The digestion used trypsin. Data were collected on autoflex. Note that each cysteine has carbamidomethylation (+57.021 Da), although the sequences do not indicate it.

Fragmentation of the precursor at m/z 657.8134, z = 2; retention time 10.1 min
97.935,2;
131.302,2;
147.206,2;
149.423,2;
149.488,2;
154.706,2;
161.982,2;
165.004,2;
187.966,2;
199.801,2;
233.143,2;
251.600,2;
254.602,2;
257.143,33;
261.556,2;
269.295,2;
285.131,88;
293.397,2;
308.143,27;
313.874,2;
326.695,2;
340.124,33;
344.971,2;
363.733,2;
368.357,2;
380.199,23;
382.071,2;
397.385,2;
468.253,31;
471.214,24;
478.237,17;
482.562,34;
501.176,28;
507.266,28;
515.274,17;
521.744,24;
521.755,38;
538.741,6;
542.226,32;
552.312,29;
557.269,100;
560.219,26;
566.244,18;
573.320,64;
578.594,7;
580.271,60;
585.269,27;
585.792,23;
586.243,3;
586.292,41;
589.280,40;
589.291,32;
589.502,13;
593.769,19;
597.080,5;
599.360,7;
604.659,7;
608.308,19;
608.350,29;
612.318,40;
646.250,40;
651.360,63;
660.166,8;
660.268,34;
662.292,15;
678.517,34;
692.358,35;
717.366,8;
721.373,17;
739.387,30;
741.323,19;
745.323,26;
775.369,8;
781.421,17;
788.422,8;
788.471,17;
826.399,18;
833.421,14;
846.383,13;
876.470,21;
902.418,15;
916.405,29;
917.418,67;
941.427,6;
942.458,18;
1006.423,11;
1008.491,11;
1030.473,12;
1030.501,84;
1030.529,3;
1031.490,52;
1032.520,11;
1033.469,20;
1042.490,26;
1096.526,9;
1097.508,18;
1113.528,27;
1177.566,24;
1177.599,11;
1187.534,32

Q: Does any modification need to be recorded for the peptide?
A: No modifications to list.

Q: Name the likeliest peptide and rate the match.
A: HFIATVSHDCK (firm)

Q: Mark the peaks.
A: 257.143: a2 | 285.131: b2 | 340.124: int. SHD | 580.271: y10-18^2+ | 589.291: y10^2+ | 646.250: y5 | 651.360: b6-18 | 745.323: y6 | 846.383: y7 | 917.418: y8 | 1008.491: b9 | 1030.501: y9 | 1177.566: y10

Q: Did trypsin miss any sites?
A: No site was missed.

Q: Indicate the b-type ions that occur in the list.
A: b2 and b9.

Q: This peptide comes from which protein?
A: DNA topoisomerase 3-beta-1 (TOP3B, O95985), residues 415 to 425.